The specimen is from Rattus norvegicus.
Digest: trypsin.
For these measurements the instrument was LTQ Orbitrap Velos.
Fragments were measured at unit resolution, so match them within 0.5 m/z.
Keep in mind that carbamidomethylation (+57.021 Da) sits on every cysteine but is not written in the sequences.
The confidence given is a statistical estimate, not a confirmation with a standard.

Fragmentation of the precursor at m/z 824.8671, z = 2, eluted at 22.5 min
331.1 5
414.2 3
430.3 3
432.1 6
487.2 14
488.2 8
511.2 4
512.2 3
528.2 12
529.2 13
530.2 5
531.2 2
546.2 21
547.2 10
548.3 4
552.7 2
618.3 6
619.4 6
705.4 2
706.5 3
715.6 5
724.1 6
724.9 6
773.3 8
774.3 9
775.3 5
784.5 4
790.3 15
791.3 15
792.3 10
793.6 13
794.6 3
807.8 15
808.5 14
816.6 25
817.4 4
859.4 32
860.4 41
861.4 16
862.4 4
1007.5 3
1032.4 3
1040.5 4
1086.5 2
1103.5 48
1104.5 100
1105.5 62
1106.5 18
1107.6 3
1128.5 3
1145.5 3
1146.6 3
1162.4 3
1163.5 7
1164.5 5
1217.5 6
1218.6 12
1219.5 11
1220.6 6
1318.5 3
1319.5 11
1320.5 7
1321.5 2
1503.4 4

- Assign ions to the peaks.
  487.2 [y4], 618.3 [y5], 705.4 [y6], 859.4 [y8], 1103.5 [y10], 1217.5 [y11], 331.1 [b3], 432.1 [b4], 546.2 [b5], 790.3 [b7], 1162.4 [b11], 1086.5 [y10-NH3], 414.2 [b4-H2O], 528.2 [b5-H2O], 529.2 [b5-NH3], 773.3 [b7-NH3], 1145.5 [b11-NH3], 530.2 [b5-NH3 13C]

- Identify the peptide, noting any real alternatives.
  MAQTNPM[Oxidation]PGSMGPWK
Estimated confidence: high, 99%

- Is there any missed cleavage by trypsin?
  No.

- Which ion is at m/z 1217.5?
  Ion: y11. m/z: 1217.5. Corresponds to the last 11 residues (NPMPGSMGPWK), charge 1+.

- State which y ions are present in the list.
  y4, y5, y6, y8, y10 and y11.